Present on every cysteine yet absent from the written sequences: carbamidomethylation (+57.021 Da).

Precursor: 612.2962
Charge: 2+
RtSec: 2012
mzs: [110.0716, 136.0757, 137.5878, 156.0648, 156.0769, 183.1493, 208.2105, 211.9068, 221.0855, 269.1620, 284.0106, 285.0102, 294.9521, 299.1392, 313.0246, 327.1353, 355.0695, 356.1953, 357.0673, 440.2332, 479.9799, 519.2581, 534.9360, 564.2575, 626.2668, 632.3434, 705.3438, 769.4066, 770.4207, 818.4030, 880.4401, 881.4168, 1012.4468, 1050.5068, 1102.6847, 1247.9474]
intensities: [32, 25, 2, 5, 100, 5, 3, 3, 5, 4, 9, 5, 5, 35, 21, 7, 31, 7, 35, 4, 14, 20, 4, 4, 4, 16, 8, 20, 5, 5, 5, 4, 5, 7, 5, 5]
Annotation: 156.0769: y1 | 299.1392: a2 | 110.0716: H immonium | 136.0757: Y immonium | 769.4066: y6 | 519.2581: y4 | 632.3434: y5 | 705.3438: b5 | 327.1353: b2 | 356.1953: y3 | 1050.5068: b8-H2O | 880.4401: y7-NH3 | 269.1620: y2 | 440.2332: y7-H2O++
Top candidate: YYQHLYSIH
Posterior probability: 0.99
Modified residues: none
Calculated mass: 1222.5771 Da
Mass error: +0.6 ppm
Intensity explained: 61%
Bonds covered: 7 of 8
Precursor neutral mass: 1222.578 Da
Order not shown by the fragments: none

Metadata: The specimen is from Homo sapiens. Dissociation method: HCD.